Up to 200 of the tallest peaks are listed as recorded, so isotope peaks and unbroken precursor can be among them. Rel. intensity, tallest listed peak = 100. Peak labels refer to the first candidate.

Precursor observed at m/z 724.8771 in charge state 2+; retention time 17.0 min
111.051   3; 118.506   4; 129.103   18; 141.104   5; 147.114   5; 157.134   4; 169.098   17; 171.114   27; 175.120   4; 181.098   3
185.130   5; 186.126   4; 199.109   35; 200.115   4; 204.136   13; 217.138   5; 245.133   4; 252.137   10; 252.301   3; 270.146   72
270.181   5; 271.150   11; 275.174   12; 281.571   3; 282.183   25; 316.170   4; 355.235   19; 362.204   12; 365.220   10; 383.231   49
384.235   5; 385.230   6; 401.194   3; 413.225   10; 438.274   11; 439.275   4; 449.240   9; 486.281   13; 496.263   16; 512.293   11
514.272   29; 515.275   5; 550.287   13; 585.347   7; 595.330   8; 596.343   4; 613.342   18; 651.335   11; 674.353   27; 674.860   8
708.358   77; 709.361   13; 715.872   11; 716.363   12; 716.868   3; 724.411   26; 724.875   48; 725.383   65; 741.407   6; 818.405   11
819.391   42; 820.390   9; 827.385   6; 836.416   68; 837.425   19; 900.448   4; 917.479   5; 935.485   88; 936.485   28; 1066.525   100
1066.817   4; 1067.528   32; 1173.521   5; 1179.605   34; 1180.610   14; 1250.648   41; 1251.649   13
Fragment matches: 147.114 = y(1), 204.136 = y(2), 275.174 = y(3), 362.204 = y(4), 449.240 = y(5), 550.287 = y(6), 651.335 = y(7), 708.358 = y(8), 836.416 = y(9), 935.485 = y(10), 1066.525 = y(11), 1179.605 = y(12), 1250.648 = y(13), 674.353 = y(14)(2+), 199.109 = b(2), 270.146 = b(3), 383.231 = b(4), 514.272 = b(5), 613.342 = b(6), 741.407 = b(7), 129.103 = y(1)-H2O, 186.126 = y(2)-H2O, 818.405 = y(9)-H2O, 819.391 = y(9)-NH3, 917.479 = y(10)-H2O, 181.098 = b(2)-H2O, 252.137 = b(3)-H2O, 365.220 = b(4)-H2O, 496.263 = b(5)-H2O, 595.330 = b(6)-H2O, 171.114 = a(2), 355.235 = a(4), 486.281 = a(5), 585.347 = a(6), 715.872 = precursor-H2O(2+), 716.363 = precursor-NH3(2+), 724.875 = precursor(2+), 141.104 = internal-PA-CO, 157.134 = internal-AL-CO, 169.098 = internal-PA, 185.130 = internal-AL, 217.138 = internal-LM-CO, 245.133 = internal-LM, 282.183 = internal-PAL, 316.170 = internal-ALM, 413.225 = internal-PALM, 512.293 = internal-PALMV, 200.115 = b(2) 13C, 271.150 = b(3) 13C, 384.235 = b(4) 13C, 515.275 = b(5) 13C, 674.860 = y(14)(2+) 13C, 709.361 = y(8) 13C, 716.868 = precursor-NH3(2+) 13C, 725.383 = precursor(2+) 13C, 820.390 = y(9)-NH3 13C, 837.425 = y(9) 13C, 936.485 = y(10) 13C, 1067.528 = y(11) 13C, 1180.610 = y(12) 13C, 1251.649 = y(13) 13C
Call: TPALMVQGTTSSAGK
Probability: 0.99
Next best: none
Error: +3.8 ppm
Matched intensity: 93%
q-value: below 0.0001
Protein: Cobyric acid synthase (cobQ, A0A4P6HPK2)
Residues: 370-384
Precursor neutral mass: 1447.740 Da

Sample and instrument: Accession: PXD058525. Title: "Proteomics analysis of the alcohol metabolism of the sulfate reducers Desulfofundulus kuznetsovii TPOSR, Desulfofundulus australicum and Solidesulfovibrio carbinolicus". Sample details: material: cells; genotype: wild type; treatment: electron donor: ethanol; dose: 20 mM; medium: sulfate basal medium with cobalt and vitamin B12; time: mid-exponential phase. Digest: trypsin. Tandem mass spectra were obtained on Orbitrap Exploris 480 by means of HCD fragmentation.